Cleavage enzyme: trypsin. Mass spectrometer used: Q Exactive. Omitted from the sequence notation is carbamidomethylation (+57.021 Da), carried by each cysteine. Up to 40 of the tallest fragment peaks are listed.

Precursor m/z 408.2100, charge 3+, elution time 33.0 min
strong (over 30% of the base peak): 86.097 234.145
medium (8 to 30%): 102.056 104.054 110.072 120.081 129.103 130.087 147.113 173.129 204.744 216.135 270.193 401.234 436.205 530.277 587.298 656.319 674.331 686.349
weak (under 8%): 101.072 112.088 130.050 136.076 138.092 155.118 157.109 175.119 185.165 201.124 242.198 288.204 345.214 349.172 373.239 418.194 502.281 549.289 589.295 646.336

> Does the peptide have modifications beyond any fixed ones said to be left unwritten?
Reportable modification: yes; deamidation on N9.

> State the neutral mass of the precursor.
It is 1221.608 Da, since (m/z − 1.00728) × 3 gives that value.

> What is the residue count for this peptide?
Residue count: 11.

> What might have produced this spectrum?
RLMEGSISN(+0.98)SK
Conf.: 99%
Runners-up: none close

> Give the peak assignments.
* 86.097 = imm. L/I
* 102.056 = imm. E
* 104.054 = imm. M
* 112.088 = imm. R-NH3
* 129.103 = y1-H2O
* 130.087 = y1-NH3
* 147.113 = y1
* 173.129 = internal-SI-CO
* 201.124 = internal-SI
* 216.135 = y2-H2O
* 234.145 = y2
* 242.198 = a2
* 270.193 = b2
* 349.172 = y3
* 373.239 = a3
* 401.234 = b3
* 418.194 = y4-H2O
* 436.205 = y4
* 502.281 = a4
* 530.277 = b4
* 549.289 = y5
* 587.298 = b5
* 646.336 = a6
* 656.319 = b6-H2O
* 674.331 = b6